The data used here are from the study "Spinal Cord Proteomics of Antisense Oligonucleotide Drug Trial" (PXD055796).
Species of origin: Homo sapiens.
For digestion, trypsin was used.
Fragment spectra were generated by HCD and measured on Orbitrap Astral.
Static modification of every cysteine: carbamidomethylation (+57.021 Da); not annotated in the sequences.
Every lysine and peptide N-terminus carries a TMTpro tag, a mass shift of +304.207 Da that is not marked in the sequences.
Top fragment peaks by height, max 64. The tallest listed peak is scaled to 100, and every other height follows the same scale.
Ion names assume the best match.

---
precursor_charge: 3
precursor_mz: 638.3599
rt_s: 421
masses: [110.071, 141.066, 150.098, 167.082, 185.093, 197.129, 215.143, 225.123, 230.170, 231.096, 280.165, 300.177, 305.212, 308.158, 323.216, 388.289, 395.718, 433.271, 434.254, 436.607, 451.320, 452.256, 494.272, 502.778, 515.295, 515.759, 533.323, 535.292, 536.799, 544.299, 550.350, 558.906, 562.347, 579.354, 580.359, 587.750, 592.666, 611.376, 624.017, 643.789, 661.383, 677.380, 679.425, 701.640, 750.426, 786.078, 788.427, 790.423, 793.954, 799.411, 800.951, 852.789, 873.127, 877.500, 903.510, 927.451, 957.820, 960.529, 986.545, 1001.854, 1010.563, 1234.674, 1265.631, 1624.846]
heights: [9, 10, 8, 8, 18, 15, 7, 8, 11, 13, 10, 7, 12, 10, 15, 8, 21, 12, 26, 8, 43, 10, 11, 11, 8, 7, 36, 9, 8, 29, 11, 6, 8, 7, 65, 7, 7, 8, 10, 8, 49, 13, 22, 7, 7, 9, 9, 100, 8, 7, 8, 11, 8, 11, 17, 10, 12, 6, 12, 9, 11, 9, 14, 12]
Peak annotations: 451.320 -> y1 +K | 580.359 -> y2 +E | 679.425 -> y3 +V | 1010.563 -> y6 +TTE | 434.254 -> b1 +E | 533.323 -> b2 +V | 661.383 -> b3 +Q | 790.423 -> b4 +E | 903.510 -> b5 +L | 562.347 -> y2-H2O | 1234.674 -> y8-H2O | 986.545 -> b6-H2O | 231.096 -> TE internal | 305.212 -> cleaved tag
Match: EVQELTTEVEK (firm, 99%)
Error: -3.7 ppm
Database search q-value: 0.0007
Source protein: Dynactin subunit 2 (DCTN2, Q13561)
Species: Homo sapiens
Termini: one end was not made by the enzyme